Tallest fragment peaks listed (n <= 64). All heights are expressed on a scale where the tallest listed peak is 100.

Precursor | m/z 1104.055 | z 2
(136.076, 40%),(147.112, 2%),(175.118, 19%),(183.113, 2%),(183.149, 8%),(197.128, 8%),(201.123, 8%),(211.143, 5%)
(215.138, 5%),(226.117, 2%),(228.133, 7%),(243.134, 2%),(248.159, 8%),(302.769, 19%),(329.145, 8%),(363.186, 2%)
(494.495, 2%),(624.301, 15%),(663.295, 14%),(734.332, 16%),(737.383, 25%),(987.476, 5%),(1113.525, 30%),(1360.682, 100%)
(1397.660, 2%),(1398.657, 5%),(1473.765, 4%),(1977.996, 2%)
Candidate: AAADYLEVPLYTYLGGFN[Deamidated]TK (confidence 90%)
Mods: deamidation on N18
Intensity explained: 35%
Bonds covered: 7 of 19
Stretches of unproven order: A1-D4, Y5-E7, V8-Y13, G15-F17
Ion assignments:
| m/z | ion |
|---|---|
| 147.112 | y1 |
| 248.159 | y2 |
| 363.186 | y3 |
| 624.301 | y6 |
| 737.383 | y7 |
| 1473.765 | y13 |
| 329.145 | b4 |
| 734.332 | b7 |
| 228.133 | LGG internal |
| 136.076 | immonium Y |

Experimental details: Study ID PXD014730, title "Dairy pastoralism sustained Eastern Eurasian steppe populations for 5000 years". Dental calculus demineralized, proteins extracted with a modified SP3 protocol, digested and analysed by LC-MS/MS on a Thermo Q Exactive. The sample: organism: Homo sapiens (ancient); material: dental calculus; extract: demineralized, SP3 protein extraction. Enzymatic digestion was performed using trypsin. Run on Q Exactive.